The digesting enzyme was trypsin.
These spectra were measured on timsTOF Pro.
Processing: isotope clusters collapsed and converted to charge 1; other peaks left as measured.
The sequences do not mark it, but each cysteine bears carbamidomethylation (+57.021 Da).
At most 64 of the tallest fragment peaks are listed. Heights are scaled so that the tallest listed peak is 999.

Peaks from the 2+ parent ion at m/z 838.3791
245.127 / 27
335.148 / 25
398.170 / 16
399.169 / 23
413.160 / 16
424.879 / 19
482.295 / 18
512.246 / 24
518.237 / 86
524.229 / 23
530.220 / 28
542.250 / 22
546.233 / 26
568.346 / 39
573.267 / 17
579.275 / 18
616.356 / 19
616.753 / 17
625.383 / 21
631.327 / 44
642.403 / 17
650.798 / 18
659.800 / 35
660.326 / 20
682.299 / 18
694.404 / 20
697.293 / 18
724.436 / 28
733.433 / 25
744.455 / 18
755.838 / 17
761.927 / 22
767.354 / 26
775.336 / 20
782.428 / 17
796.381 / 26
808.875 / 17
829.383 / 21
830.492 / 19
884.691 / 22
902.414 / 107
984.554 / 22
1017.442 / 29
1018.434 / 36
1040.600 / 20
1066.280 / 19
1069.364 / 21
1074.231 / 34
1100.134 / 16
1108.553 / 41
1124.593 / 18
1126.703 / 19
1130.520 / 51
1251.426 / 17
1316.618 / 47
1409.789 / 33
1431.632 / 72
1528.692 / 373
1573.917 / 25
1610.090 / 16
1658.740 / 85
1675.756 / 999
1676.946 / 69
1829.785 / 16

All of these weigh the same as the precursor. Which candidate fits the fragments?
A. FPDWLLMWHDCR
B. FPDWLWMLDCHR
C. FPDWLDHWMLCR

Answer: C

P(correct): 99%
Peak identities:
335.148,y2
579.275,y4
902.414,y6
1017.442,y7
1130.520,y8
1316.618,y9
1431.632,y10
1528.692,y11
245.127,b2
546.233,b4
755.838,y11-H2O^2+
518.237,a4
829.383,precursor-H2O^2+
1675.756,precursor
399.169,internal PDW